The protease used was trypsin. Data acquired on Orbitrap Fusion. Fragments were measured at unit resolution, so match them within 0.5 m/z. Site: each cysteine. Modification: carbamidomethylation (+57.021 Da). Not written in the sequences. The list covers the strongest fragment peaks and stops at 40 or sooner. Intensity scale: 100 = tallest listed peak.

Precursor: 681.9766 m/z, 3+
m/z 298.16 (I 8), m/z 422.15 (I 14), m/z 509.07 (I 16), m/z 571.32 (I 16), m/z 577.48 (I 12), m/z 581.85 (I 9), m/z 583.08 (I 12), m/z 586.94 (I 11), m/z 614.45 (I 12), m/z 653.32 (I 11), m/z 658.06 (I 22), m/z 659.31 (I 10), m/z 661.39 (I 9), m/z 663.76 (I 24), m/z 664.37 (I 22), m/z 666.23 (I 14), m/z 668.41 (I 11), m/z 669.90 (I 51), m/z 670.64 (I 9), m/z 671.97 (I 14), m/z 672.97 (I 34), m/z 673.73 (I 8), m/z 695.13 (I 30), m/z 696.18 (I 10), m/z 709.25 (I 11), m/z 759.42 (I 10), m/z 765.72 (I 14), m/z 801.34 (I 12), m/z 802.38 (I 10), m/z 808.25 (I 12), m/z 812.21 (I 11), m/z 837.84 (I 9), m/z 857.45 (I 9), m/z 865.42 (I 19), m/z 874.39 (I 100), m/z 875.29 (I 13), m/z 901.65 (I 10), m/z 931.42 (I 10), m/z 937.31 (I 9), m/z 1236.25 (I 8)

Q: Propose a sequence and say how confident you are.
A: ENSPSGTEGTFEIWSSTSK 0.99

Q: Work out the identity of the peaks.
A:
- 422.15: y4
- 509.07: y5
- 666.23: b13-18^2+
- 672.97: b7
- 695.13: y6
- 696.18: y6 isotope
- 759.42: b14-18^2+
- 765.72: y14^2+
- 808.25: y7
- 812.21: b15^2+
- 857.45: y16^2+
- 937.31: y8
- 1236.25: b12